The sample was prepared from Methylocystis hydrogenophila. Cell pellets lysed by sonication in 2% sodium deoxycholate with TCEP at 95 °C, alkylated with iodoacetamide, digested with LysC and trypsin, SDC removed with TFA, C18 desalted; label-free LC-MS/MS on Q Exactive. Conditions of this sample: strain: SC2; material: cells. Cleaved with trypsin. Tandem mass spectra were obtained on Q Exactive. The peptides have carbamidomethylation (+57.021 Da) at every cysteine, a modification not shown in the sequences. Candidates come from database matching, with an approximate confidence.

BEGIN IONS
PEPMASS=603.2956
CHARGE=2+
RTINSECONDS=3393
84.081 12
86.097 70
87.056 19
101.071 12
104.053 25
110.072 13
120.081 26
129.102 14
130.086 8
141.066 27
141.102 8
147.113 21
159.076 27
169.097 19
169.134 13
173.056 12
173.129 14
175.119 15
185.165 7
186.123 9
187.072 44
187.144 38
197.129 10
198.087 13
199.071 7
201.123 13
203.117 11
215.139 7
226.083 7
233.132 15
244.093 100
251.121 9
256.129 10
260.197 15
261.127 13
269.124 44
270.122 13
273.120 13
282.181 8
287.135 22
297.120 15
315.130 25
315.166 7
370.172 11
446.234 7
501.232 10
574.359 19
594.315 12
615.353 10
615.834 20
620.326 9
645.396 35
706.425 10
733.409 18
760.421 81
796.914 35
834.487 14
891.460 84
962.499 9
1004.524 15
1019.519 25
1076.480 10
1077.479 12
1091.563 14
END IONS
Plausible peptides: {"ADGAMDASNLLK": 0.99}
PTMs: none
Mass error: +0.7 ppm
Backbone bonds with an ion: 8 of 11
Assignments: 244.093 = b3, 891.460 = y8, 760.421 = y7, 86.097 = imm(L/I), 187.072 = b2, 645.396 = y6, 159.076 = a2, 1019.519 = y10, 104.053 = imm(M), 315.130 = b4, 287.135 = a4, 147.113 = y1, 574.359 = y5, 87.056 = imm(N), 260.197 = y2, 297.120 = b4-H2O, 129.102 = y1-H2O, 273.120 = internal ASN, 84.081 = imm(K-NH3), 173.056 = internal DG, 962.499 = y9, 130.086 = y1-NH3, 226.083 = b3-H2O, 446.234 = y8^2, 315.166 = internal SNL